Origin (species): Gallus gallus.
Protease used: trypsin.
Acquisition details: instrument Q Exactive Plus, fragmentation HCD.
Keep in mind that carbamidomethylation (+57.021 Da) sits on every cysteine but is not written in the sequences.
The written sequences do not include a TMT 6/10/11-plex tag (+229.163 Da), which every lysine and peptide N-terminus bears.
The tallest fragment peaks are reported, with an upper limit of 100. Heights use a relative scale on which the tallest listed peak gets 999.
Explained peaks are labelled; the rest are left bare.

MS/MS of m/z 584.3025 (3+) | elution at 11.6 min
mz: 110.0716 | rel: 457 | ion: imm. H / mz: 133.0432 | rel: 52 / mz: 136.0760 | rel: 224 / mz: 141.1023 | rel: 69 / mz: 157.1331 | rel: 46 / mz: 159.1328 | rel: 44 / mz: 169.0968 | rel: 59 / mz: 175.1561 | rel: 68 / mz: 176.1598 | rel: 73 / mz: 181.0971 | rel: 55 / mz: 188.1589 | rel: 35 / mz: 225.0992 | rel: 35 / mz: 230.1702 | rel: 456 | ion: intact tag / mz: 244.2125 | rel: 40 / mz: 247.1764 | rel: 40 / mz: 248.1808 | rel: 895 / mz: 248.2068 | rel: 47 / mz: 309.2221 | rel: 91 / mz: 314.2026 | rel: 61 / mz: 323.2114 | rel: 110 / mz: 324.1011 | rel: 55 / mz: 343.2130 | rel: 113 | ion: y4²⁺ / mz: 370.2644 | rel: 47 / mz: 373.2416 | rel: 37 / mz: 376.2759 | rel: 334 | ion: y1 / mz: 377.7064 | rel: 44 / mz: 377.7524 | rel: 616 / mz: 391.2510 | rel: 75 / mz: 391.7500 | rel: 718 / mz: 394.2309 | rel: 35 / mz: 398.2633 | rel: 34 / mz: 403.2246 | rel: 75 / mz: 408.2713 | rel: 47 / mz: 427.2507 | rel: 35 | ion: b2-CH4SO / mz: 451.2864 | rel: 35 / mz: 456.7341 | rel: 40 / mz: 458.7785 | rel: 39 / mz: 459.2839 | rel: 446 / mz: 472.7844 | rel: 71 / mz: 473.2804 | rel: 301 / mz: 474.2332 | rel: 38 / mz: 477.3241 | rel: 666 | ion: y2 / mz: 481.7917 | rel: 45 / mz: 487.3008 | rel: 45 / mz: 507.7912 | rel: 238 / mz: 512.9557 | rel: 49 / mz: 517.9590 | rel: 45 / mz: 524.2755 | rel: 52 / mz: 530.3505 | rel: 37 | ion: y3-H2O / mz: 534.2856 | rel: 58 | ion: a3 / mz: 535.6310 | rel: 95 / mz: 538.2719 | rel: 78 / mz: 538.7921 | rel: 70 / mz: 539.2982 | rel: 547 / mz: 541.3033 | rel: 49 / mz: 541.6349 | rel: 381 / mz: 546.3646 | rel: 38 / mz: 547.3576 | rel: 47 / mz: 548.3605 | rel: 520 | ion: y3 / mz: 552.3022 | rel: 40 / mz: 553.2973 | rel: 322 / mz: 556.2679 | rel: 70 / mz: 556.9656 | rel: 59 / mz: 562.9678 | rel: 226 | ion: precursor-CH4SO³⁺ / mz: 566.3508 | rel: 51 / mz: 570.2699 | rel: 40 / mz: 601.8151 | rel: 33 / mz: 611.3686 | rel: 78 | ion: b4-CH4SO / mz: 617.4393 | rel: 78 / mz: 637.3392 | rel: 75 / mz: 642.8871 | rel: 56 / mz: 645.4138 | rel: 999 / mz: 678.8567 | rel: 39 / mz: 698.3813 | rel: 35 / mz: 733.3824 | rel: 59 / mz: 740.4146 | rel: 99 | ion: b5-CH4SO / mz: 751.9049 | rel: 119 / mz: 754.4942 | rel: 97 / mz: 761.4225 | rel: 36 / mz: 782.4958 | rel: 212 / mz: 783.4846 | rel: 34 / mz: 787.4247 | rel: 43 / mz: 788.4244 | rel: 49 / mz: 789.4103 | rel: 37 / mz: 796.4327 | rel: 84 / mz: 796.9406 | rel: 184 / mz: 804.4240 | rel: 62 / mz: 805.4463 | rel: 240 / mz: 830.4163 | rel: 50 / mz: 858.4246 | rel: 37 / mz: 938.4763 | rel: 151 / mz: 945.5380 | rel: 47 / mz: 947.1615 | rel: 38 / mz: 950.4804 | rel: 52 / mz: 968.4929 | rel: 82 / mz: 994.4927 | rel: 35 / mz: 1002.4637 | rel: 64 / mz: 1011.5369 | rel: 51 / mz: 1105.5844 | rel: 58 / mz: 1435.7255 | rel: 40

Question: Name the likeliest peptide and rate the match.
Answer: M(ox)NALEM(ox)DHATK
Certainty: 0.95

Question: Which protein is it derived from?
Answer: Heme oxygenase 1 (HMOX1, P14791), residues 189 to 199.

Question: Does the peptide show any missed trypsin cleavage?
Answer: Zero.

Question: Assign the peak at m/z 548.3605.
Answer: Ion y3 is the peak at m/z 548.3605: the last 3 residues (ATK), charge 1+.